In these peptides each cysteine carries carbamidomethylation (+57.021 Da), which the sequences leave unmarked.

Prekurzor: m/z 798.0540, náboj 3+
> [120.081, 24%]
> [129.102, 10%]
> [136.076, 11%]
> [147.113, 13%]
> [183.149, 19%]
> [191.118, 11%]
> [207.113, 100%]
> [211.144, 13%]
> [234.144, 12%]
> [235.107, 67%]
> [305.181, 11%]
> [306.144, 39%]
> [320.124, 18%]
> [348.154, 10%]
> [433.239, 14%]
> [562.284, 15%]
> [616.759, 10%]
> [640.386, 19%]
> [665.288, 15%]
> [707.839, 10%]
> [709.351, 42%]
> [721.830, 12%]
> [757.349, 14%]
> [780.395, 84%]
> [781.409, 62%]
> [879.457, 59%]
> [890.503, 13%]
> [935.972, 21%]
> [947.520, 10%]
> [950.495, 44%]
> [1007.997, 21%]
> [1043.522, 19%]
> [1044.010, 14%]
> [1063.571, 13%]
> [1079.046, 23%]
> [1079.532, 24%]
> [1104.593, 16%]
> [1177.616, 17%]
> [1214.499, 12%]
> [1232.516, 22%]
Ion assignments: 120.081 Imm-F; 129.102 y1-H2O; 136.076 Imm-Y; 147.113 y1; 183.149 internal-PL-CO; 207.113 a2; 211.144 internal-PL; 234.144 y2; 235.107 b2; 305.181 y3; 306.144 b3; 348.154 internal-AFE; 433.239 y4; 562.284 y5; 709.351 y6; 780.395 y7; 879.457 y8; 950.495 y9; 1044.010 y21²⁺; 1063.571 y10; 1079.532 y22²⁺; 1214.499 b13-H2O; 1232.516 b13
First choice: SFAAGSPLYAEGGPLAVAFEQASK plus an aluminium ion in place of three protons (+23.958 Da), site not determined
Match confidence: 0.90
Precursor neutral mass: 2391.140 Da

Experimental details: Proteins were proteolysed with trypsin. The mass spectrometer used was Orbitrap Exploris 480, with HCD as the fragmentation method.